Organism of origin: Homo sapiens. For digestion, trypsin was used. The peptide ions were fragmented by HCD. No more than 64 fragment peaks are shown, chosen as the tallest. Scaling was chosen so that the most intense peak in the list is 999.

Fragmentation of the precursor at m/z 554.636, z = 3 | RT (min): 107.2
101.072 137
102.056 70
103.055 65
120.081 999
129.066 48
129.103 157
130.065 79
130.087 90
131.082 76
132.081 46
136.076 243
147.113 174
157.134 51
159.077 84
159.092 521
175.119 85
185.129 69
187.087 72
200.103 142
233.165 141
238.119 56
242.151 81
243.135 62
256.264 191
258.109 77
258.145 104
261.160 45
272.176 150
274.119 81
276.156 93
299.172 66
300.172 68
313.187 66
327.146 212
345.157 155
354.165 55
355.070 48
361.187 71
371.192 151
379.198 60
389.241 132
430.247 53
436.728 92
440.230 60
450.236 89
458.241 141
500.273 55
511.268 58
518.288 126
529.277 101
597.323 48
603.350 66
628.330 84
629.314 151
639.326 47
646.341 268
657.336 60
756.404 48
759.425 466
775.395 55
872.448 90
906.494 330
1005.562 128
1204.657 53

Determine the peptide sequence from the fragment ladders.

With a charge of 3+, the precursor at m/z 554.636 amounts to 1660.886 Da as a neutral molecule.

The y ladder begins at 19.018 (water plus a proton) and is read from the C-terminus:
y1 147.113: +128.095 = K
y2 276.156: +129.043 = E
y3 389.241: +113.085 = L/I
y4 518.288: +129.047 = E
y5 646.341: +128.053 = Q
y6 759.425: +113.084 = L/I
y7 906.494: +147.069 = F
y8 1005.562: +99.068 = V
y10 1204.657: +199.095 = a gap (could be A + Q, in either order)
MH+ - last y ion: 457.24 = an unresolved gap

b ladder, starting at 1.007 for a proton, read from the N-terminus:
b2 159.077: +158.070 = a gap (could be A + S, or G + T, in either order)
b3 345.157: +186.080 = W
b4 458.241: +113.084 = L/I
b5 529.277: +71.036 = A
b6 657.336: +128.059 = Q
b7 756.404: +99.068 = V

Reading, N- to C-terminus: <158.070>WLAQVFLQELEK (unresolved stretches are given as masses). Each L may be isoleucine.

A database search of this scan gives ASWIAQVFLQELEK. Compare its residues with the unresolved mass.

158.070 = AS (calculated 158.069)
Calculated mass 1660.882 Da; observed 1660.886 Da.

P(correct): 0.99
Interpreted peaks:
120.081 imm F
159.092 imm W
759.425 y(6)
906.494 y(7)
646.341 y(5)
327.146 b(3)-H2O
147.113 y(1)
129.103 y(1)-H2O
345.157 b(3)
371.192 internal LQE
629.314 y(5)-NH3
272.176 internal WI-CO
200.103 internal AQ
233.165 internal FL-CO
458.241 b(4)
101.072 imm Q
389.241 y(3)
1005.562 y(8)
518.288 y(4)
258.145 y(2)-H2O
529.277 b(5)
276.156 y(2)
130.087 y(1)-NH3
628.330 y(5)-H2O
159.077 b(2)
242.151 internal LQ
274.119 internal SW
258.109 internal QE
131.082 a(2)
102.056 imm E
185.129 internal IA
300.172 internal WI
299.172 internal AQV
313.187 internal IAQ
243.135 internal EL
657.336 b(6)
440.230 b(4)-H2O
511.268 b(5)-H2O
500.273 y(4)-H2O
1204.657 y(10)
430.247 a(4)
157.134 internal IA-CO
756.404 b(7)
639.326 b(6)-H2O
261.160 internal FL